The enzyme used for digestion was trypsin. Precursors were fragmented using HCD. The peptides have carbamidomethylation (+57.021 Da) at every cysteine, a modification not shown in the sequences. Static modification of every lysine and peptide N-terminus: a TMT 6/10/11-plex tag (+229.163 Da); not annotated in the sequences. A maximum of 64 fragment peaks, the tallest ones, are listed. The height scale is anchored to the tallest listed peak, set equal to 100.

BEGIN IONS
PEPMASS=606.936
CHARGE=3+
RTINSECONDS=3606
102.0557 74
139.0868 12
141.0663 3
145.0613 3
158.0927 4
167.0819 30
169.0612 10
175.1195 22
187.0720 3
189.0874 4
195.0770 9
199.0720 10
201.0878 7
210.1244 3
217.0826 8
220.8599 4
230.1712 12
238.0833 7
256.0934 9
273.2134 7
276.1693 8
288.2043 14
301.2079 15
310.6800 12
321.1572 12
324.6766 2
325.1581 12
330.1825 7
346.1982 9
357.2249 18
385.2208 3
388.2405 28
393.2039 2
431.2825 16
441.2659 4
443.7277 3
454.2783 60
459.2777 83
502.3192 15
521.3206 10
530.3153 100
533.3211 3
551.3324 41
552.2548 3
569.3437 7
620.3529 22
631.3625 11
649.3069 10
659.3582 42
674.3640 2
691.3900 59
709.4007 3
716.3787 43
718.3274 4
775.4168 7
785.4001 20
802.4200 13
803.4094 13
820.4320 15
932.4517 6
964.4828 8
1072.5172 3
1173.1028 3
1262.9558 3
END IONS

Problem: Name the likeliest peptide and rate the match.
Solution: ASAAEGSEAS[Phospho]PPS[Phospho]LR
Match confidence: 0.95
Alternatives: none found

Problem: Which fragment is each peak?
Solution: imm(E) at 102.0557, GS internal at 145.0613, y1-NH3 at 158.0927, EG-H2O internal at 169.0612, y1 at 175.1195, EG internal at 187.0720, SE-CO internal at 189.0874, SE-H2O internal at 199.0720, AE internal at 201.0878, SE internal at 217.0826, cleaved tag at 230.1712, a1 at 273.2134, y5-H3PO4^2+ at 276.1693, y2 at 288.2043, b1 at 301.2079, y5^2+ at 325.1581, y3-H3PO4 at 357.2249, b2 at 388.2405, a3 at 431.2825, b3-H2O at 441.2659, y4-H3PO4 at 454.2783, b3 at 459.2777, a4 at 502.3192, b4 at 530.3153, y5-H3PO4 at 551.3324, y4 at 552.2548, a5 at 631.3625, y5 at 649.3069, b5 at 659.3582, b6 at 716.3787, y6-H3PO4 at 718.3274, a7 at 775.4168, b7-H2O at 785.4001, b7 at 803.4094, b8 at 932.4517, b10-H3PO4 at 1072.5172

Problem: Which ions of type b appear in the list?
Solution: b1, b2, b3, b4, b5, b6, b7 and b8.

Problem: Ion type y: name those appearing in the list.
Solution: y1, y2, y4 and y5.

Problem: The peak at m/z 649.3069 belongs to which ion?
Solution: What appears at m/z 649.3069 is y5, namely the last 5 residues (PPSLR), charge 1+.